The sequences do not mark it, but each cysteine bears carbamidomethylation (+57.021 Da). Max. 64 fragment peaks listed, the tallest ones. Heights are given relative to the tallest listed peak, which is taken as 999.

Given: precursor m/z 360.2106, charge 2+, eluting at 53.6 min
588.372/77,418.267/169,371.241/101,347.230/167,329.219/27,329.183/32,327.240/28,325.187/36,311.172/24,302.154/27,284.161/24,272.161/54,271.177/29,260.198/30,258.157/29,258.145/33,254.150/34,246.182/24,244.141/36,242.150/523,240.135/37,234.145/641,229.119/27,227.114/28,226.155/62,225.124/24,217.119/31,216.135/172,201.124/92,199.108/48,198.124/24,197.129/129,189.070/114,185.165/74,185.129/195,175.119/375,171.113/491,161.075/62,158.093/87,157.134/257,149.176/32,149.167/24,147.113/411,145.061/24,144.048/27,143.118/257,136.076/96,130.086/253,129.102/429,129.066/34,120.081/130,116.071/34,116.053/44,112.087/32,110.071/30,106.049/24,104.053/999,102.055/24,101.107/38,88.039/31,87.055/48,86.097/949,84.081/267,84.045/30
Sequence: MGIALSK [very strong]
Chemical formula: C31H58N8O9S | Calculated mass: 718.4047 Da | Error: +2.6 ppm | Bonds covered: 6 of 6 | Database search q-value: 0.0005 | Species: Fusobacterium nucleatum
Ion assignments: imm(K-NH3) = 84.081, imm(L/I) = 86.097, imm(K) = 101.107, imm(M) = 104.053, y1-H2O = 129.102, y1-NH3 = 130.086, int GI-CO = 143.118, y1 = 147.113, int IA-CO = 157.134, a2 = 161.075, int GI = 171.113, int IA = 185.129, b2 = 189.070, y4-NH3++ = 201.124, y2-H2O = 216.135, y2-NH3 = 217.119, y2 = 234.145, int GIA = 242.150, int ALS-H2O = 254.150, int ALS = 272.161, b3 = 302.154, y3-H2O = 329.219, y3 = 347.230, y4 = 418.267, y6 = 588.372

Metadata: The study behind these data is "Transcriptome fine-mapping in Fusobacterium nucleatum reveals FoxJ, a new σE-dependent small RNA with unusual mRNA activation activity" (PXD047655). Species sampled: Fusobacterium nucleatum subsp. nucleatum ATCC 23726. Recorded for this sample: strain: ATCC 23726; material: cells; genome: NZ_CP028109.1. The proteins underwent trypsin digestion. The instrument in this experiment was Orbitrap Fusion; ions were fragmented by HCD.